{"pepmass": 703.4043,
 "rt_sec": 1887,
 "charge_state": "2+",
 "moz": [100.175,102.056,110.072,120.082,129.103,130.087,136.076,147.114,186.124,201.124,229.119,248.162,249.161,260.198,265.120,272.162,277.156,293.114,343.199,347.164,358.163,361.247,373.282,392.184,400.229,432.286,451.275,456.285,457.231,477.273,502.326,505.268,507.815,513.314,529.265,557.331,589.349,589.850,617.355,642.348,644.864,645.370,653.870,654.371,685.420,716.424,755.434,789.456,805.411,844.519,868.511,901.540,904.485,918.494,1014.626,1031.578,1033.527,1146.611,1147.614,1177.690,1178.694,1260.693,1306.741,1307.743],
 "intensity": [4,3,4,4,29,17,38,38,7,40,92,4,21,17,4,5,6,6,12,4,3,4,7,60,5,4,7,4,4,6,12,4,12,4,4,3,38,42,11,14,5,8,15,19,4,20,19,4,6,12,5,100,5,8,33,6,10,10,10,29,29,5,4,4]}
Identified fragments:
mz,ion
147.11,y1 +K
260.20,y2 +L
373.28,y3 +L
502.33,y4 +E
617.36,y5 +D
716.42,y6 +V
844.52,y7 +K
901.54,y8 +G
451.28,y8++
1014.63,y9 +I
507.82,y9++
1177.69,y10 +Y
589.35,y10++
1306.74,y11 +E
653.87,y11++
229.12,b2 +VE
392.18,b3 +Y
505.27,b4 +I
789.46,b7 +GKV
904.49,b8 +D
1033.53,b9 +E
1146.61,b10 +L
129.10,y1-H2O
130.09,y1-NH3
644.86,y11-H2O++
201.12,a2
477.27,a4
186.12,GK internal
249.16,YI-CO internal
265.12,EY-CO internal
277.16,YI internal
293.11,EY internal
343.20,KVD internal
358.16,DEL internal
457.23,VDEL internal
102.06,immonium E
136.08,immonium Y
589.85,y10++ M+1
645.37,y11-H2O++ M+1
654.37,y11++ M+1
1147.61,b10 M+1
1178.69,y10 M+1
1307.74,y11 M+1
Peptide candidates:
  VEYIGKVDELLK (confidence 99%)
Mods: none
Chemical formula: C65H108N14O20
Precursor error: +5.4 ppm
Share of listed intensity explained: 88%
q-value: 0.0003
Precursor neutral mass: 1404.794 Da
Order not fixed by the main ion series: none

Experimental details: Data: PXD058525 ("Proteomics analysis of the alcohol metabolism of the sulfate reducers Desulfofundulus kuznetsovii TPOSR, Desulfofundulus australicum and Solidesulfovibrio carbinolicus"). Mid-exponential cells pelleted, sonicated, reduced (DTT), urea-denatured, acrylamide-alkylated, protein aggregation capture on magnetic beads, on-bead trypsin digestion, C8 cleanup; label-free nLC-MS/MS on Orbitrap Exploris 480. Experimental condition: material: cells; genotype: wild type; treatment: electron donor: methanol; dose: 20 mM; medium: sulfate basal medium with cobalt and vitamin B12; time: mid-exponential phase. Proteins were proteolysed with trypsin. Instrument = Orbitrap Exploris 480; fragmentation = HCD.